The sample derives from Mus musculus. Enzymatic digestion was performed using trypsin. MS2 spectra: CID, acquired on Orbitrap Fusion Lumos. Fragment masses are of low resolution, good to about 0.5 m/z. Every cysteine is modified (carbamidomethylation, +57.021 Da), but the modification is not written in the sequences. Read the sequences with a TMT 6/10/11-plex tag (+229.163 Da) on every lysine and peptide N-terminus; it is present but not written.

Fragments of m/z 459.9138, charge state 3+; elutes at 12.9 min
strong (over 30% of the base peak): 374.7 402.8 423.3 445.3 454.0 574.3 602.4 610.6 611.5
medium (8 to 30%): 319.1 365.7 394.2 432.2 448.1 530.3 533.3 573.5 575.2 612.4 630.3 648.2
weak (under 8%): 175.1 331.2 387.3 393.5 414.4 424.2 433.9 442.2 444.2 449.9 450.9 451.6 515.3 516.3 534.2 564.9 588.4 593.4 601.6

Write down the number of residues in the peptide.
Residue count: 10.

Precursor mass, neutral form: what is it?
1376.720 Da, obtained as 3 × (m/z − 1.00728).

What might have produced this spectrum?
TQDRDTLSGR
Chance of being right: 99%

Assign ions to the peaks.
  175.1 y1
  319.1 y3
  331.2 b1
  365.7 b4^2
  402.8 y7^2
  423.3 b5^2
  432.2 y4
  442.2 b2-NH3
  454.0 precursor-H2O^3
  530.3 b7^2
  533.3 y5
  534.2 y5+i
  574.3 b3
  575.2 b3+i
  602.4 b9^2
  630.3 y6-H2O
  648.2 y6

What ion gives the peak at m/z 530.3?
m/z: 530.3 | Ion: b7^2 | Description: the first 7 residues (TQDRDTL), charge 2+